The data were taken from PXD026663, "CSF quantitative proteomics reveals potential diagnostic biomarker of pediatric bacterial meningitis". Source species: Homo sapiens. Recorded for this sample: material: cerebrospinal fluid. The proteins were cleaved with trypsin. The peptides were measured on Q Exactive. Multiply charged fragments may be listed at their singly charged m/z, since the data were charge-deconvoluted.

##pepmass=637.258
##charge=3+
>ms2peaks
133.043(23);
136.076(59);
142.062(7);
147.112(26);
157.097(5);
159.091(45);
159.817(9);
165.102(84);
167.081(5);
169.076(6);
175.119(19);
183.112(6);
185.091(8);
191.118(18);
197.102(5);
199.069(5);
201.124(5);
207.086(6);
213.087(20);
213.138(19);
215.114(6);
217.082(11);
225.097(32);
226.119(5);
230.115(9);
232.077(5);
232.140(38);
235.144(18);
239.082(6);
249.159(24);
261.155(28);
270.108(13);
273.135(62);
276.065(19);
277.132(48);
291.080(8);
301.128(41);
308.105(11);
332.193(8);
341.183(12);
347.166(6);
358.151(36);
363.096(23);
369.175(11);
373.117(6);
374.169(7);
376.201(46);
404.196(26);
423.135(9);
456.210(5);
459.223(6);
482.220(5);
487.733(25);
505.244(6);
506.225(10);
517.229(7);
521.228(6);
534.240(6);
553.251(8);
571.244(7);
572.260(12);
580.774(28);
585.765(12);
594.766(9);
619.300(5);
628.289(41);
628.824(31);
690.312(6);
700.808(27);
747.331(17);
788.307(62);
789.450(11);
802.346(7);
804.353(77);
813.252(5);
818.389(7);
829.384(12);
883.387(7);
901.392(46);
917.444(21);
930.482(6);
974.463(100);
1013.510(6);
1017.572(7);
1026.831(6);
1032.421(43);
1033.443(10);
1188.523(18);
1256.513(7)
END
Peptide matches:
  FC[+57.0215]DSPDGVMLC[+57.0215]GSHDGR (confidence 99%)
Modified residues: carbamidomethylation on C2 and carbamidomethylation on C11
Calculated monoisotopic mass: 1908.7553 Da
Intensity explained: 28%
Protein match: Reelin (RELN, P78509)
Protein positions: 2722-2738
Organism: Homo sapiens
Precursor neutral mass: 1908.752 Da
Stretches of unproven order: F1-C2, P5-D6, G7-V8, G12-H14
Fragment annotation: 175.119 (y1) | 232.140 (y2) | 347.166 (y3) | 628.289 (y6) | 788.307 (y7) | 901.392 (y8) | 1032.421 (y9) | 1188.523 (y11) | 594.766 (y11 2+) | 700.808 (y13 2+) | 308.105 (b2) | 423.135 (b3) | 215.114 (y2-NH3) | 553.251 (y5-H2O) | 277.132 (y5-H2O 2+) | 883.387 (y8-H2O) | 585.765 (y11-H2O 2+) | 270.108 (int(PDG)) | 363.096 (int(C[+57.0215]DS)) | 369.175 (int(PDGV)) | 133.043 (Imm-C(cam))